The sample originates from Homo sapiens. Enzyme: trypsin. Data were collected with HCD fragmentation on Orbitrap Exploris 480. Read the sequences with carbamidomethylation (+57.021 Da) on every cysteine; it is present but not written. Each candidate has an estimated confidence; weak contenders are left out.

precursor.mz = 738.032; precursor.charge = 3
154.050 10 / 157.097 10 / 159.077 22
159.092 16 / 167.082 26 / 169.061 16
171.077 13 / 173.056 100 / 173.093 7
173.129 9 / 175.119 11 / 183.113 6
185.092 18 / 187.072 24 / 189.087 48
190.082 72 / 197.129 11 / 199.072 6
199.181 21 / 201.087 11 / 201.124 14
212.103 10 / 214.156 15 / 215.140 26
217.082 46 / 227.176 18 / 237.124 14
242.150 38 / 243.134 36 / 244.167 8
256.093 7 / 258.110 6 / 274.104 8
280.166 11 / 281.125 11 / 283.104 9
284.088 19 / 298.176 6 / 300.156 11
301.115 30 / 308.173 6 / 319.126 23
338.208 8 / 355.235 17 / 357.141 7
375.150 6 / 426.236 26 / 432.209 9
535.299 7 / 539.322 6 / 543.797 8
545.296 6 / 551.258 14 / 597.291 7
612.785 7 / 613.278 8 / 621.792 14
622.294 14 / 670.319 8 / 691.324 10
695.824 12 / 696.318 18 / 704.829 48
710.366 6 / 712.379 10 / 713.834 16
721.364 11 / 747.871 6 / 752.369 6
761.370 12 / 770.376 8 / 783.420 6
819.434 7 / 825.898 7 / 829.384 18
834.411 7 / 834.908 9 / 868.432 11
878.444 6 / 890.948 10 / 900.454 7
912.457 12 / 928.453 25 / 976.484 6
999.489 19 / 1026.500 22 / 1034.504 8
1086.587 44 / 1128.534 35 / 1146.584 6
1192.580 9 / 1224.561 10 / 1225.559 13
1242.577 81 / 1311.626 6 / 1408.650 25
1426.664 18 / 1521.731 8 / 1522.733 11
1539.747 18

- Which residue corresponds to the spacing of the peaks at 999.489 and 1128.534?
  gap=129.045; residue=glutamate (E); residue mass=129.043

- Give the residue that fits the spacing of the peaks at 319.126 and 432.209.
  The interval measures 113.083 and matches leucine or isoleucine (L/I), residue mass 113.084.

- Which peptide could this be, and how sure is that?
  SEGTFGIHVAENPSIQLLEGN
Estimated probability: 99%

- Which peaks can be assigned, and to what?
  157.10 int(PS-28)
159.08 int(GT)
167.08 int(PS-18)
169.06 int(EG-18)
173.06 y2-17
173.09 int(AE-28)
173.13 int(SI-28)
183.11 int(SI-18)
185.09 int(PS)
187.07 int(EG)
189.09 a2
190.08 y2
199.07 b2-18
199.18 int(LL-28)
201.09 int(AE)
201.12 int(SI)
212.10 int(NP)
214.16 int(IQ-28)
215.14 int(LE-28)
217.08 b2
227.18 int(LL)
242.15 int(IQ)
243.13 int(LE)
256.09 b3-18
274.10 b3
280.17 int(PSI-18)
298.18 int(PSI)
300.16 int(VAE)
301.12 y3-18
308.17 int(GIH)
319.13 y3
355.24 int(IQL)
357.14 b4-18
375.15 b4
426.24 int(PSIQ)
432.21 y4
539.32 int(PSIQL)
545.30 y5
612.79 b12-18(2+)
613.28 b12-17(2+)
621.79 b12(2+)
622.29 b12(2+) iso1
670.32 b13(2+)
704.83 b14-18(2+)
713.83 b14(2+)
761.37 b15-18(2+)
770.38 b15(2+)
825.90 b16-17(2+)
829.38 b8
834.41 b16(2+)
834.91 b16(2+) iso1
890.95 b17(2+)
900.45 a9
928.45 b9
999.49 b10
1128.53 b11
1224.56 b12-18
1225.56 b12-17
1242.58 b12
1408.65 b14-18
1426.66 b14
1521.73 b15-18
1522.73 b15-17
1539.75 b15